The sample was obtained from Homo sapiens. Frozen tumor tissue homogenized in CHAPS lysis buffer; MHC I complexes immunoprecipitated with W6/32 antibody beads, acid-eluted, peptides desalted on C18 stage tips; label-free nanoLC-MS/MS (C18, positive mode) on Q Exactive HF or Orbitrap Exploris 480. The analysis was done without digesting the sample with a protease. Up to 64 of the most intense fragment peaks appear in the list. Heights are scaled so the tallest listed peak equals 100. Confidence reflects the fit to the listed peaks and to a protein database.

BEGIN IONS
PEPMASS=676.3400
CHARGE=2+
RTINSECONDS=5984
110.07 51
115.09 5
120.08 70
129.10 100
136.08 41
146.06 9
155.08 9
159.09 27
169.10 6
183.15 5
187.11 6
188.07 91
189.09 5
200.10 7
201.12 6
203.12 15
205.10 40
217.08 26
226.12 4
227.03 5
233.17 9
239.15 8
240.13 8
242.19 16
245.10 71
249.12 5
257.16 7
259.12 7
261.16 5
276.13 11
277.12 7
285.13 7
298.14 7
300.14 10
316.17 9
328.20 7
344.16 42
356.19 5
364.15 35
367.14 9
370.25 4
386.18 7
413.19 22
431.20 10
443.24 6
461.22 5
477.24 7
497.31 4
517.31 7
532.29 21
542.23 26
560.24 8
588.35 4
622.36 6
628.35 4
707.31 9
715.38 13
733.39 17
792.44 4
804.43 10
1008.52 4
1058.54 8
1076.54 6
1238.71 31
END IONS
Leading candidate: [Acetyl]-AMVSEFLKQAW [firm, 99%]
Chemical formula: C63H94N14O17S
Mass error: +0.9 ppm
Share of listed intensity explained: 44%
Bonds covered: 8 of 10
From protein: Annexin A1 (ANXA1, P04083)
Location: 2-12
Taxon: Homo sapiens
Residues whose order the peaks leave open: A1-M2, K8-Q9
Peak identities: y(1) +W = 205.10 | y(2) +A = 276.13 | y(4) +KQ = 532.29 | y(6) +FL = 792.44 | y(8) +SE = 1008.52 | b(2) +[Acetyl]-AM = 245.10 | b(3) +V = 344.16 | b(4) +S = 431.20 | b(5) +E = 560.24 | b(6) +F = 707.31 | b(9) +LKQ = 1076.54 | y(3)-H2O = 386.18 | y(5)-NH3 = 628.35 | b(4)-H2O = 413.19 | b(5)-H2O = 542.23 | b(9)-H2O = 1058.54 | a(3) = 316.17 | int(KQA) = 328.20 | int(SEF) = 364.15 | int(LKQ) = 370.25 | int(SEFL) = 477.24 | int(FLKQ) = 517.31 | imm(F) = 120.08 | imm(W) = 159.09